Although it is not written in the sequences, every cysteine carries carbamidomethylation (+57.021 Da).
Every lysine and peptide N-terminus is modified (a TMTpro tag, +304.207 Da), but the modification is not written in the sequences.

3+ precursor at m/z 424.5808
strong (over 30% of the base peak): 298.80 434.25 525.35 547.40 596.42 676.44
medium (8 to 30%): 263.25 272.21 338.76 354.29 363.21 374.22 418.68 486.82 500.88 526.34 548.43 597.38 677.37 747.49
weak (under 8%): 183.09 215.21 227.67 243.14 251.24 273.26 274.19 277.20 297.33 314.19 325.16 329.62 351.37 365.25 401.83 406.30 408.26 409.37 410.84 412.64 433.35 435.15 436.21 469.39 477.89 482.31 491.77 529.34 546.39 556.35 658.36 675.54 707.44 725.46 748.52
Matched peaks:
  272.21 y2 +PR
  227.67 y4++ +T[Dehydrated]V
  525.35 y5 +A
  263.25 y5++
  596.42 y6 +A
  298.80 y6++
  725.46 y7 +E
  363.21 y7++
  434.25 b1 +E
  547.40 b2 +L
  676.44 b3 +E
  338.76 b3++
  747.49 b4 +A
  374.22 b4++
  500.88 b7++ +AT[Dehydrated]V
  707.44 y7-H2O
  410.84 y8-H2O++
  529.34 b2-H2O
  658.36 b3-H2O
  354.29 y3-NH3 or y7-H2O++
  418.68 precursor-H2O+++
  435.15 b1 13C
  526.34 y5 13C
  548.43 b2 13C
  597.38 y6 13C
  677.37 b3 13C
  748.52 b4 13C
ID: ELEAAT[Dehydrated]VPR, fairly high
Precursor mass error: -0.0 ppm
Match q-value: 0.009
Residues whose order the peaks leave open: T6-V7, P8-R9

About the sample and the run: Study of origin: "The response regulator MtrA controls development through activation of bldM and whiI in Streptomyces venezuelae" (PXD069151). Sample origin: Streptomyces venezuelae. The study asks how the response regulator MtrA controls development in Streptomyces venezuelae, whose deletion mutant is bald on R2YE but sporulates on MYM agar. Wild-type and mtrA deletion strains were grown on MYM or R2YE (without glucose) agar and compared by TMT-multiplexed proteomics. Digestion of the proteins employed trypsin. The measurements used Orbitrap Eclipse as the mass spectrometer and CID for fragmentation. Fragments were measured at unit resolution, so match them within 0.5 m/z.